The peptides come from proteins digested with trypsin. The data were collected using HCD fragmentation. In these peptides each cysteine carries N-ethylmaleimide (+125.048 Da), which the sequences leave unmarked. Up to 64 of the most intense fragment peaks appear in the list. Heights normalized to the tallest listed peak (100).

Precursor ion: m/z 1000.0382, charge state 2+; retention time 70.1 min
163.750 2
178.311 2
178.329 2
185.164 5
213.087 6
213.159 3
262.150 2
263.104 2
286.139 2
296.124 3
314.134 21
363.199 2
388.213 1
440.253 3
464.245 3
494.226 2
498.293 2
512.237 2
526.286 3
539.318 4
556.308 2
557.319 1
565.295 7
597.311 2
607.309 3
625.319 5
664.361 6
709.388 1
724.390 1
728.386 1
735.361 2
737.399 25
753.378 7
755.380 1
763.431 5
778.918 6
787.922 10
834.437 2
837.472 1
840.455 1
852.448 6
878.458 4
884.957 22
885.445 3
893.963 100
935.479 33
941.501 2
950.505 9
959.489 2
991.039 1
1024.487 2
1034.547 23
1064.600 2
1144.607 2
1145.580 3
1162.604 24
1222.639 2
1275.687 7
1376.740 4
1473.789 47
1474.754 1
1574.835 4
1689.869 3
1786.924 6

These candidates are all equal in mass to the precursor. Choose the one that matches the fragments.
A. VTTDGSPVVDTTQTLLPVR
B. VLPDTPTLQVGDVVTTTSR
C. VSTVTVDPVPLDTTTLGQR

Final answer: B, VLPDTPTLQVGDVVTTTSR. The b and y ions that match come to 2 for A, 25 for B and 1 for C.

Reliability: very strong
Peak identities: y2 (262.150) | y3 (363.199) | y4 (464.245) | y5 (565.295) | y6 (664.361) | y7 (763.431) | y8 (878.458) | y9 (935.479) | y10 (1034.547) | y11 (1162.604) | y12 (1275.687) | y13 (1376.740) | y14 (1473.789) | y14++ (737.399) | y15 (1574.835) | y15++ (787.922) | y16 (1689.869) | y17 (1786.924) | y17++ (893.963) | y18++ (950.505) | b2 (213.159) | b5 (526.286) | b7 (724.390) | b8 (837.472) | b10 (1064.600) | y11-H2O (1144.607) | y11-NH3 (1145.580) | y14-H2O++ (728.386) | y15-H2O++ (778.918) | y17-H2O++ (884.957) | y17-NH3++ (885.445) | y18-H2O++ (941.501) | a2 (185.164) | a5 (498.293) | precursor-H2O++ (991.039) | int. PD (213.087) | int. PDT-H2O (296.124) | int. PDT (314.134) | int. PTLQ (440.253) | int. PDTPT (512.237) | int. PTLQV (539.318) | int. PDTPTL (625.319)